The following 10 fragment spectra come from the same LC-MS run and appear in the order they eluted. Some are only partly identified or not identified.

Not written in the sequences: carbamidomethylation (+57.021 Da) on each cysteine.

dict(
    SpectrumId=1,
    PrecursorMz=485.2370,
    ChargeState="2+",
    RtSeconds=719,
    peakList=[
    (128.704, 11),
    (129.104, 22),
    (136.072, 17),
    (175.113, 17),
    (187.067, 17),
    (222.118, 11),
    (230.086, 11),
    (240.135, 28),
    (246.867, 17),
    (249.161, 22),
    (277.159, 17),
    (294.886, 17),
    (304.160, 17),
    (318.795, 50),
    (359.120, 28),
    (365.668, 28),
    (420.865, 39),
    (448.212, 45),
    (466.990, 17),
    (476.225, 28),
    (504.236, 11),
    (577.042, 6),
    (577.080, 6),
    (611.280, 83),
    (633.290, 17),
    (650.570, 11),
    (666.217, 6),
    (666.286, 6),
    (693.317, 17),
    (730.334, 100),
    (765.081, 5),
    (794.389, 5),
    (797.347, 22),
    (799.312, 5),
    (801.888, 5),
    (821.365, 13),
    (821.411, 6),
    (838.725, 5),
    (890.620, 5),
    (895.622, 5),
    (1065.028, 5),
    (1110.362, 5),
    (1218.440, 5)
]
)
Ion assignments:
y2: 304.160
y4: 504.236
y5: 633.290
y6: 730.334
y6(2+): 365.668
b2: 240.135
b4-H2O: 448.212
precursor-H2O(2+): 476.225
Proposed peptides:
- (-17.03)-QKPEAEER 65%

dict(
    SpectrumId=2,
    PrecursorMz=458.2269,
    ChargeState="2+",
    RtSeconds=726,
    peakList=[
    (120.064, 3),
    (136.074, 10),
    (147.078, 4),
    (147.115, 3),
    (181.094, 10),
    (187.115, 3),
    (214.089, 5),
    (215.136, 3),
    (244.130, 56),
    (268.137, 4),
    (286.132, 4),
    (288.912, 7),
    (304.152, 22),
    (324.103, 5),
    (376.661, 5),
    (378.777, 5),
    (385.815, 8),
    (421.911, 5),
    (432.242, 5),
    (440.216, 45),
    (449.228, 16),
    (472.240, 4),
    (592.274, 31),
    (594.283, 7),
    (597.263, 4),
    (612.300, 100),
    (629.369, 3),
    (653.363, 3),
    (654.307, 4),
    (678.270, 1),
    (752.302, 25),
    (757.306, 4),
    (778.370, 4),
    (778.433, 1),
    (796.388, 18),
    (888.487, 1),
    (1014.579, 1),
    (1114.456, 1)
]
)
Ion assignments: no assignments
Proposed peptides: unknown

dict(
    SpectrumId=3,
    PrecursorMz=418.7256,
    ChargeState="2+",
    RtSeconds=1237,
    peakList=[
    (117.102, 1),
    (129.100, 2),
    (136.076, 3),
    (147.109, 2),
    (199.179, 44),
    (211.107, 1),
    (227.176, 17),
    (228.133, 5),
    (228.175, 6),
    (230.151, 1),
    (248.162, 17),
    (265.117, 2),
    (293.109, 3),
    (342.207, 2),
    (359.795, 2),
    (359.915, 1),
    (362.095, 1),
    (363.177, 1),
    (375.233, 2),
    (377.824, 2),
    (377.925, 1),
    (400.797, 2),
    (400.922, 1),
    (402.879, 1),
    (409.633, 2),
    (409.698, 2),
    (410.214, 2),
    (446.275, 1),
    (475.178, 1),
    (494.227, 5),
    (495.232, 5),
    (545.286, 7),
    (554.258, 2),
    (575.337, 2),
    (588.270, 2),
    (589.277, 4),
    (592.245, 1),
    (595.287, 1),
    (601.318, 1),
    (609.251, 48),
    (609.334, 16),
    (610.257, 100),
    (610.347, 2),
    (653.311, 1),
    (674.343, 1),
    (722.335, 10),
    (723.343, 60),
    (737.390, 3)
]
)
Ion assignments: no assignments
Proposed peptides: no peptide assigned

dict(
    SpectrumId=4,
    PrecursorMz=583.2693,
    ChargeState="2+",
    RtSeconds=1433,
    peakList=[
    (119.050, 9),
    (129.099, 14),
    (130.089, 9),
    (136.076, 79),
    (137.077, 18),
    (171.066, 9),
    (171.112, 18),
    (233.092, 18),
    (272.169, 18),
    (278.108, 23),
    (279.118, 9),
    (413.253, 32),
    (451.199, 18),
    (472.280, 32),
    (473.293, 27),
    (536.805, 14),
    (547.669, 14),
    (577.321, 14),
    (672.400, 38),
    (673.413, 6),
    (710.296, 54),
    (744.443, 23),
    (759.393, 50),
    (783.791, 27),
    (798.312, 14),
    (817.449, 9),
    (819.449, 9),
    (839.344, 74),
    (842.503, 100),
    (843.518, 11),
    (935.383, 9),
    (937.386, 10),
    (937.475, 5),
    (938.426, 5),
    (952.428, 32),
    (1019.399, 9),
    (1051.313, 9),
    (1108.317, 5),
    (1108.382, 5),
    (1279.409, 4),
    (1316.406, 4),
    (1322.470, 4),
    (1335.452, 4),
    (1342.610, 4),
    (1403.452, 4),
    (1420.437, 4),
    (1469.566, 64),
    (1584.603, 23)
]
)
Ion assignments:
y4: 451.199
y6: 710.296
y7: 839.344
y8: 952.428
y1-NH3: 130.089
y8-NH3: 935.383
Proposed peptides:
- GGVLEQMCSGK 85%
Backbone bonds with an ion: 4 of 10

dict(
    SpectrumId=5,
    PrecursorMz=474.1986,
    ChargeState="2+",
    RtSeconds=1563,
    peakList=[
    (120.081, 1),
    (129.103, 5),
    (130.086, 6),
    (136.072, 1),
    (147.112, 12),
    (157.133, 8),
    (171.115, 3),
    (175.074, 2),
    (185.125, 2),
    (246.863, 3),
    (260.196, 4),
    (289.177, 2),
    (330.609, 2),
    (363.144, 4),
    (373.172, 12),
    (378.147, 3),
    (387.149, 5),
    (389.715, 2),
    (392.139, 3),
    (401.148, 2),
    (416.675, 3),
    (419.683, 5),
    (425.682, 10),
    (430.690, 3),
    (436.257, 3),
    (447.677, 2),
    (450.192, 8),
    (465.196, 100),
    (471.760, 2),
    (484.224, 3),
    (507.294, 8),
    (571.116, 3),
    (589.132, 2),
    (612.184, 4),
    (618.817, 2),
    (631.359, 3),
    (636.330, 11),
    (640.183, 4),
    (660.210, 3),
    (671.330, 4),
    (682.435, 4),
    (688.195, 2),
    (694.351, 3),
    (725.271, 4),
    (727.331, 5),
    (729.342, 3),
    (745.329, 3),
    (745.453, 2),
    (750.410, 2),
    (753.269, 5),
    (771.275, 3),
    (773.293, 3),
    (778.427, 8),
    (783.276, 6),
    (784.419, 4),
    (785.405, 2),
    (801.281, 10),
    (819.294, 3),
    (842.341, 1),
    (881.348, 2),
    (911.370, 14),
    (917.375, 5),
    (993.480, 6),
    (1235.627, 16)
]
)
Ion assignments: no assignments
Proposed peptides: not identified

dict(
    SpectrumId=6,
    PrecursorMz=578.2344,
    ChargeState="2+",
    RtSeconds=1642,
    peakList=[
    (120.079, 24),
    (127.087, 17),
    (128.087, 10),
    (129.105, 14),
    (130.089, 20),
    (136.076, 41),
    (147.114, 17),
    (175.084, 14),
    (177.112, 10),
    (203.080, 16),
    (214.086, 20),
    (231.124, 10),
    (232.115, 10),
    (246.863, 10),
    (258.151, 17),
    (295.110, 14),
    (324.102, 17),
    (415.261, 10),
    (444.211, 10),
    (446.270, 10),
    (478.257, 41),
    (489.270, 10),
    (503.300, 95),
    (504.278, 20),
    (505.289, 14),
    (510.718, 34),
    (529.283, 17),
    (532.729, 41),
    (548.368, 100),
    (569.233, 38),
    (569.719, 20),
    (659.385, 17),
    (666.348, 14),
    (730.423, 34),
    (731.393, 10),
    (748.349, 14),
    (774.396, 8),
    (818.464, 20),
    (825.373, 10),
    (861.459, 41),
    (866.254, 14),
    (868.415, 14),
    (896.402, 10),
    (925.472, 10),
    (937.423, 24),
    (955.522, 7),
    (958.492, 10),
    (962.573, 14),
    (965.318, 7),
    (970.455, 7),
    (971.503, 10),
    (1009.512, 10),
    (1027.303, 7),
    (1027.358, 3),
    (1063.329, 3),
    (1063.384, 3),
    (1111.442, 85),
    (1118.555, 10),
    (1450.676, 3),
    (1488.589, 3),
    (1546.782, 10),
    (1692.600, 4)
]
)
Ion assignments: no assignments
Proposed peptides: unassigned

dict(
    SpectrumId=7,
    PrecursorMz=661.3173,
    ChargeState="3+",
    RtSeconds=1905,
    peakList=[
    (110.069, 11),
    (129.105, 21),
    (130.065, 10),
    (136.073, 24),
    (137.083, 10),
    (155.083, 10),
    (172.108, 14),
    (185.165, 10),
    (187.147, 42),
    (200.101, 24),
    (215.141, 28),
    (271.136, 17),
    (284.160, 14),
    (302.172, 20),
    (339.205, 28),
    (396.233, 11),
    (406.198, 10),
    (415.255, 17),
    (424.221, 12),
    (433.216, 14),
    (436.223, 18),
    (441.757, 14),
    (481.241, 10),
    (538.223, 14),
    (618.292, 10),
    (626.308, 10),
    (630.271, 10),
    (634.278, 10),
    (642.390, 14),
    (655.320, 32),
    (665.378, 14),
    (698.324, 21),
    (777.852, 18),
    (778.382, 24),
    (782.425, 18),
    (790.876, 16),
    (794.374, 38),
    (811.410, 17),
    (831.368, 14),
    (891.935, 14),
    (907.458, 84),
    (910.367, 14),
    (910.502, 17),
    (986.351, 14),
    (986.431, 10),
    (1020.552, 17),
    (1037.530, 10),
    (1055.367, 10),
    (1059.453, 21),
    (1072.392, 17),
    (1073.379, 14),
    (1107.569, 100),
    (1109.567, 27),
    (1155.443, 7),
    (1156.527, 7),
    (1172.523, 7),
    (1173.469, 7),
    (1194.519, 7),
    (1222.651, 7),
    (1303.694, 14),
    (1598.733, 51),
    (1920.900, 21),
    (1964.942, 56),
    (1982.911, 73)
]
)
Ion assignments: no assignments
Proposed peptides: not identified

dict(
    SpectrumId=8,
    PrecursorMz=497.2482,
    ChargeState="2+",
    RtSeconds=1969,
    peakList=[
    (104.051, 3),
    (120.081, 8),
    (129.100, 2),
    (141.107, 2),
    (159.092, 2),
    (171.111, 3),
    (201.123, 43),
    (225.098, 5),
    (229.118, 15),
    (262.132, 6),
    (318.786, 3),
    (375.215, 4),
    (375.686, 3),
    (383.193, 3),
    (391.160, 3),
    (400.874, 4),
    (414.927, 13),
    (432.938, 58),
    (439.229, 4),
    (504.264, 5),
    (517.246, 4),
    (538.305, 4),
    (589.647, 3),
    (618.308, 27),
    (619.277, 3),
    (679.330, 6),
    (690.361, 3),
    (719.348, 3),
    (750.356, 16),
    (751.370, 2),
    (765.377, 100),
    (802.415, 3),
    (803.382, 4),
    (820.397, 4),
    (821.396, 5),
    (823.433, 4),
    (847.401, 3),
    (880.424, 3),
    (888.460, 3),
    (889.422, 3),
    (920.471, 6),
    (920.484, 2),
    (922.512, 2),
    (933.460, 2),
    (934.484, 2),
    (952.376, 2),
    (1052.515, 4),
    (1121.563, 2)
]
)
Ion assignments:
y4: 504.264
y5: 618.308
y6: 765.377
y6(2+): 383.193
b2: 229.118
b5: 619.277
a2: 201.123
internal-FNE: 391.160
immonium F: 120.081
Proposed peptides:
- DLFNELDK 55%
Probably co-isolated: AFSHYLTLMGIAETHHR, charge 4, m/z 496.75; its peaks: y5 679.330, b6 719.348, b7 820.397, y8 920.471

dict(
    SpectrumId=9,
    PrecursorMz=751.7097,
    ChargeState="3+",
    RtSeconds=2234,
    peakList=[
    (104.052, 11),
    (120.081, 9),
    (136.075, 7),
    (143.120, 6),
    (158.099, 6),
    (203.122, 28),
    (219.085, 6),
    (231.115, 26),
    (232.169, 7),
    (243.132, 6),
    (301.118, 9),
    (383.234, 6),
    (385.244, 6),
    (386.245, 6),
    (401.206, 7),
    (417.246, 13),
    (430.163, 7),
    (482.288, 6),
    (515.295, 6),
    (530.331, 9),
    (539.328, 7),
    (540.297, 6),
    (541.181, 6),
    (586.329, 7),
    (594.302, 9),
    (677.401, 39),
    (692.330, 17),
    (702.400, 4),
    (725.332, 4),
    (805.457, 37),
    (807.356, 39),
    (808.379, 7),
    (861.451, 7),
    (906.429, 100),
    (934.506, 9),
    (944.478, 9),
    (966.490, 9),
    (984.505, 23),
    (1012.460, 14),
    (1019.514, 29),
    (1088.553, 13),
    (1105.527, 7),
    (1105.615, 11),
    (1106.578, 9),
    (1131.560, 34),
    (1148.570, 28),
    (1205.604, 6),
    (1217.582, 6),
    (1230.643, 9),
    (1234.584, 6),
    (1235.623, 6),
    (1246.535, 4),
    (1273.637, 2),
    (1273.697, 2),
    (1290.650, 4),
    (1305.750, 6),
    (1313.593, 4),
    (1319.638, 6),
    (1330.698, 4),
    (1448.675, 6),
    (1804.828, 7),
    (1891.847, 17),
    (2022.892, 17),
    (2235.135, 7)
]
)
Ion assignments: no assignments
Proposed peptides: no reliable match

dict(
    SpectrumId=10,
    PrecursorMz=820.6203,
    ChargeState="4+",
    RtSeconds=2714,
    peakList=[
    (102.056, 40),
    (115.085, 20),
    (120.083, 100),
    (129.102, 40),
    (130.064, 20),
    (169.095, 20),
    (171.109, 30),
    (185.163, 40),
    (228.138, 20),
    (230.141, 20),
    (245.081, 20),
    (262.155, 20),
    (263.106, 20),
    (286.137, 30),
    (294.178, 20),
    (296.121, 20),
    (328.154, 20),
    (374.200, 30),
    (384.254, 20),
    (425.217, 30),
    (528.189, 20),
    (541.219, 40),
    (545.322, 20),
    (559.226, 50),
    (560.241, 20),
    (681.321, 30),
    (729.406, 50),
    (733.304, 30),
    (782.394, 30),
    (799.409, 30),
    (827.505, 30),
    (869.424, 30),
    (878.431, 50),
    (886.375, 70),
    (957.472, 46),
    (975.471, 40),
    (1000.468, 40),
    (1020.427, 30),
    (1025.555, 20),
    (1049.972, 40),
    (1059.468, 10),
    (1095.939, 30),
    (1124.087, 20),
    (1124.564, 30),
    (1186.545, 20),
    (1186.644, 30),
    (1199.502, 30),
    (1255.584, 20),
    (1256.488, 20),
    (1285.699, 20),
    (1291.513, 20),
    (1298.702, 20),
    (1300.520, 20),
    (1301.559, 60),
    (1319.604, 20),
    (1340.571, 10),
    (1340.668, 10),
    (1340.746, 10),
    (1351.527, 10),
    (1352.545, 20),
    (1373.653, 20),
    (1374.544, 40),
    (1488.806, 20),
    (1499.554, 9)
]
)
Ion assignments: no assignments
Proposed peptides: unidentified

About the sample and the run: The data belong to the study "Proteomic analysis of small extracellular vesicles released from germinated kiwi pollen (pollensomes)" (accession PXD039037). Taxon: Actinidia chinensis. EVs pelleted by ultracentrifugation (100000 g) from germination medium, lysed in RIPA, S-trap trypsin digestion, RP-HPLC (C18 microflow) on TripleTOF 6600+, data-dependent acquisition (Top 30). Conditions of this sample: material: extracellular vesicles from pollen; treatment: germinated pollen; medium: germination medium (10% sucrose, boric acid, calcium nitrate). Digestion was done with trypsin. Spectrometer: TripleTOF 6600.